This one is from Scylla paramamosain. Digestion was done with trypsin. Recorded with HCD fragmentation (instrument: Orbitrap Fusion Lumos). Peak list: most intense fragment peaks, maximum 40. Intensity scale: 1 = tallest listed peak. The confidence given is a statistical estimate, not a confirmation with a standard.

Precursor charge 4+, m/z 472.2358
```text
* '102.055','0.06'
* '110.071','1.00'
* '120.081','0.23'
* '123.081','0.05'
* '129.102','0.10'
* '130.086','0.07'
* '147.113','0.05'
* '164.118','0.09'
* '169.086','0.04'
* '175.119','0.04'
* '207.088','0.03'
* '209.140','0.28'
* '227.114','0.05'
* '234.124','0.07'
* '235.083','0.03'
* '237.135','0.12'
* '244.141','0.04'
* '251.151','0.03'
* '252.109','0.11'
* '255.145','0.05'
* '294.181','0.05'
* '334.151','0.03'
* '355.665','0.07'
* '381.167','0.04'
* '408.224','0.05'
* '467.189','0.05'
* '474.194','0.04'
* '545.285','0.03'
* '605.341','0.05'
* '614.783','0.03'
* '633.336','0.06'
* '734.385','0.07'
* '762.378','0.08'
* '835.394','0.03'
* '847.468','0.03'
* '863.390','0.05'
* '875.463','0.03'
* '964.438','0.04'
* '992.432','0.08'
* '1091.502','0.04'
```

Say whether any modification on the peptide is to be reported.
No, none.

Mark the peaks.
imm(E)	102.055
imm(H)	110.071
imm(F)	120.081
y1-H2O	129.102
y1-NH3	130.086
y1	147.113
a2	209.140
b2	237.135
int(SR)	244.141
int(LH)	251.151
int(HN)	252.109
y2	294.181
b3-H2O	334.151
b6++	355.665
y3	408.224
b4	467.189
int(DDSR)	474.194
y4	545.285
b10++	614.783

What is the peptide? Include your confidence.
- HVDDSRIFEELHNFK (confidence 0.99)

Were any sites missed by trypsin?
1 (after R6).

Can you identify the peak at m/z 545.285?
Peak m/z 545.285 -> y4: the last 4 residues (HNFK), charge 1+.

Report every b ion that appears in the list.
b2, b4, b6 and b10.